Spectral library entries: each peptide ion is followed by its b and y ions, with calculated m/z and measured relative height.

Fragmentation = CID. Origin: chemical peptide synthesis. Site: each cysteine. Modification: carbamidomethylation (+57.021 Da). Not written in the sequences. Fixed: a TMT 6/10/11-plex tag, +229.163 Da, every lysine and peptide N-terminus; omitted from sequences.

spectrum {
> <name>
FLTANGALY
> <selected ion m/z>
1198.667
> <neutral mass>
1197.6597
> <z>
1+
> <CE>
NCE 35
# M/Z|norm. int.|assignment
377.2386|2.0|b1
490.3227|4.0|b2
591.3704|7.0|b3
662.4075|9.0|b4
776.4504|12.0|b5
833.4719|13.0|b6
904.5090|50.0|b7
1017.5930|100.0|b8
}

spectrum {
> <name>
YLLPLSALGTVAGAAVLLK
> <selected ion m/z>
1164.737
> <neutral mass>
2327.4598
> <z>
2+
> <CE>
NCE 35
# M/Z|norm. int.|assignment
376.2757|37.9|y1
393.2336|24.1|b1
489.3598|18.4|y2
506.3176|57.5|b2
586.3842|9.2|y10++
602.4438|11.5|y3
614.8950|5.7|y11++
619.4017|79.3|b3
671.4370|2.3|y12++
701.5123|10.3|y4
706.9556|3.4|y13++
716.4544|21.8|b4
750.4716|9.2|y14++
772.5494|11.5|y5
829.5385|13.8|b5
843.5865|2.3|y6
855.5400|4.6|y16++
900.6080|43.7|y7
912.0820|2.3|y17++
916.5705|18.4|b6
968.6240|3.4|y18++
971.6451|47.1|y8
987.6076|24.1|b7
1070.7135|19.5|y9
1100.6917|78.2|b8
1171.7612|5.7|y10
1228.7826|31.0|y11
1258.7609|13.8|b10
1341.8667|26.4|y12
1357.8292|13.8|b11
1412.9038|13.8|y13
1428.8663|23.0|b12
1499.9358|13.8|y14
1556.9249|5.7|b14
1613.0199|2.3|y15
1627.9620|9.2|b15
1710.0726|100.0|y16
1727.0305|9.2|b16
1823.1567|16.1|y17
1840.1145|9.2|b17
1936.2408|5.7|y18
1953.1986|12.6|b18
}

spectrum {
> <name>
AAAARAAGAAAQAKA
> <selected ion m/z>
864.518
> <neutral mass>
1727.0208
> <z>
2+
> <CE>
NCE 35
# M/Z|norm. int.|assignment
301.2073|2.0|b1
372.2444|3.0|b2
430.2636|1.0|y7++
443.2816|3.0|b3
514.3187|5.0|b4
518.3500|3.0|y3
529.8114|1.0|y10++
605.8463|1.0|b12++
607.8620|3.0|y11++
643.3806|1.0|y12++
646.4086|3.0|y4
670.4198|11.0|b5
678.8991|3.0|y13++
714.4177|8.0|y14++
717.4457|5.0|y5
741.4569|6.0|b6
788.4828|7.0|y6
812.4940|3.0|b7
819.9938|100.0|b14++
916.5413|7.0|y8
940.5526|3.0|b9
987.5784|5.0|y9
1011.5897|4.0|b10
1058.6156|7.0|y10
1210.6854|7.0|b12
1214.7167|1.0|y11
1285.7538|1.0|y12
1356.7909|2.0|y13
1427.8280|5.0|y14
}

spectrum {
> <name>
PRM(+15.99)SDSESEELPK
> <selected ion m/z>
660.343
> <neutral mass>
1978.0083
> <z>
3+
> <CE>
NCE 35
# M/Z|norm. int.|assignment
237.1679|6.0|y2++
315.6834|1.0|b3++
359.1994|1.0|b4++
376.2757|9.0|y1
416.7129|13.0|b5++
460.2289|1.0|b6++
473.3285|100.0|y2
524.7502|6.0|b7++
568.2662|4.0|b8++
586.4125|12.0|y3
630.3595|3.0|b3
631.8193|2.0|y9++
632.7875|35.0|b9++
697.3088|77.0|b10++
715.4551|8.0|y4
753.8508|83.0|b11++
832.4185|1.0|b5
844.4977|3.0|y5
931.5298|4.0|y6
1147.6044|5.0|y8
1393.6104|2.0|b10
}

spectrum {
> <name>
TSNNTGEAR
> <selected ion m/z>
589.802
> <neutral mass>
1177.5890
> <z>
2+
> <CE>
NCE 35
# M/Z|norm. int.|assignment
175.1190|5.0|y1
246.1561|58.0|y2
331.2179|5.0|b1
381.1805|1.0|y7++
418.2499|8.0|b2
424.6965|3.0|y8++
432.2201|6.0|y4
532.2928|9.0|b3
533.2678|10.0|y5
646.3358|9.0|b4
647.3107|6.0|y6
747.3834|15.0|b5
761.3536|4.0|y7
804.4049|8.0|b6
848.3857|11.0|y8
933.4475|100.0|b7
1004.4846|19.0|b8
}